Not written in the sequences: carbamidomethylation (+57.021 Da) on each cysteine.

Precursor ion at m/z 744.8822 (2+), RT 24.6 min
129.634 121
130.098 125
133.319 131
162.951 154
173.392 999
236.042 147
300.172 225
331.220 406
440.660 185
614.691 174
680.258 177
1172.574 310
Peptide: LWLAESTNQDRR
Estimated confidence: possible, 60%
Measured neutral mass: 1487.750 Da
Assignments:
129.634 121 unknown
130.098 125 unknown
133.319 131 unknown
162.951 154 unknown
173.392 999 unknown
236.042 147 unknown
300.172 225 b2
331.220 406 y2
440.660 185 unknown
614.691 174 unknown
680.258 177 unknown
1172.574 310 y10-NH3

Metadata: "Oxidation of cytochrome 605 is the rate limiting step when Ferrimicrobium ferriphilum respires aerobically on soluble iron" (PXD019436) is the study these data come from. The biological source of the sample is Ferrimicrobium acidiphilum DSM 19497. The sample: run type: fraction series; strain: DSM 19497; material: cells; fraction: basic reverse phase fraction 11. The digest was prepared with trypsin. Acquisition: HCD on Orbitrap Fusion.